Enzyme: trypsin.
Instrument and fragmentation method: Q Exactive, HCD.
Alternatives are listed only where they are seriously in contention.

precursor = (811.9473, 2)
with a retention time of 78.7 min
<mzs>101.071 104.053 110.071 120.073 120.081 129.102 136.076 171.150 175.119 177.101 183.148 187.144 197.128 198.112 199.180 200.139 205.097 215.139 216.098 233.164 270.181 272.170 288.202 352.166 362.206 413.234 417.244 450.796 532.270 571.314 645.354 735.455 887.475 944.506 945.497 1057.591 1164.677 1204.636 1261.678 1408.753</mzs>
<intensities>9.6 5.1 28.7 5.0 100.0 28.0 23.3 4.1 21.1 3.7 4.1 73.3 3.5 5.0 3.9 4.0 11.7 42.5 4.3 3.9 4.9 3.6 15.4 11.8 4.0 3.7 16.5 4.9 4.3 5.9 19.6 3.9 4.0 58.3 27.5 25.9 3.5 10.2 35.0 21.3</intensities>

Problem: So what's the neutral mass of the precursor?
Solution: Computed: 1621.880 Da. Method: (m/z − 1.00728) × 2.

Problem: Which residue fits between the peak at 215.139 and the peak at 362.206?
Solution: A gap of 147.067 fits phenylalanine (F), residue mass 147.068.

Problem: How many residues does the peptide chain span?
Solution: Length: 13 residues.

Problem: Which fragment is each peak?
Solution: 175.119 is y1 +R; 288.202 is y2 +L; 417.244 is y3 +E; 532.270 is y4 +D; 645.354 is y5 +I; 887.475 is y6 +K[+114.0317]; 944.506 is y7 +G; 1057.591 is y8 +L; 1204.636 is y9 +F; 1261.678 is y10 +G; 1408.753 is y11 +F; 215.139 is b2 +TL; 362.206 is b3 +F; 197.128 is b2-H2O; 187.144 is a2; 177.101 is internal-FG-CO; 205.097 is internal-FG; 352.166 is internal-FGF; 120.081 is imm F

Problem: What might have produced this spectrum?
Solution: TLFGFLGK[+114.0317]IDELR [90%]

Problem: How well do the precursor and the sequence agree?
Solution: The mass error is +5.2 ppm, as the calculated m/z is 811.9431.